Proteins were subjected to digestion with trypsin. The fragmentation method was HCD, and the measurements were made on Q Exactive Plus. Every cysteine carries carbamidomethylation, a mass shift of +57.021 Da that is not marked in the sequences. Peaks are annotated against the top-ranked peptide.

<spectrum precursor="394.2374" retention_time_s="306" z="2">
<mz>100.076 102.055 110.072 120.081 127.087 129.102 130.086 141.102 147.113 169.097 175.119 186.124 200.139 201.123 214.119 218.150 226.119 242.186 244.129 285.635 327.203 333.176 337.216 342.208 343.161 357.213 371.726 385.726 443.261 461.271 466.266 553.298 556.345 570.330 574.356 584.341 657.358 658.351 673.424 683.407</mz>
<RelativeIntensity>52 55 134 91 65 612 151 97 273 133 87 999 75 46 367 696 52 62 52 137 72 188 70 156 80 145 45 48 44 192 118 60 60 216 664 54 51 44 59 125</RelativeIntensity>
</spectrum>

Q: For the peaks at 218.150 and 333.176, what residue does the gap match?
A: Spacing 115.026 -> aspartate (D), residue mass 115.027.

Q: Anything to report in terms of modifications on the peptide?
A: No, nothing to report.

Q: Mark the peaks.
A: 147.113 = y1; 218.150 = y2; 333.176 = y3; 461.271 = y4; 574.356 = y5; 673.424 = y6; 337.216 = y6^2; 214.119 = b2; 327.203 = b3; 570.330 = b5; 129.102 = y1-H2O; 130.086 = y1-NH3; 200.139 = y2-H2O; 201.123 = y2-NH3; 443.261 = y4-H2O; 556.345 = y5-H2O; 553.298 = b5-NH3; 186.124 = a2; 385.726 = precursor-NH3^2; 242.186 = int. IK; 244.129 = int. KD; 357.213 = int. IKD

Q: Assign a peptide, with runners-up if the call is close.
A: {"NVIKDAK": "99%"}

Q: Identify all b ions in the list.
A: b2, b3 and b5.

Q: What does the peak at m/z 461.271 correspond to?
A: The signal at m/z 461.271 corresponds to y4, namely the last 4 residues (KDAK), charge 1+.

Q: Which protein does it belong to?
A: T-complex protein 1 subunit gamma (Mp_7g14360, A0AAF6BZI4), residues 400 to 406 (shared; other genes: 1).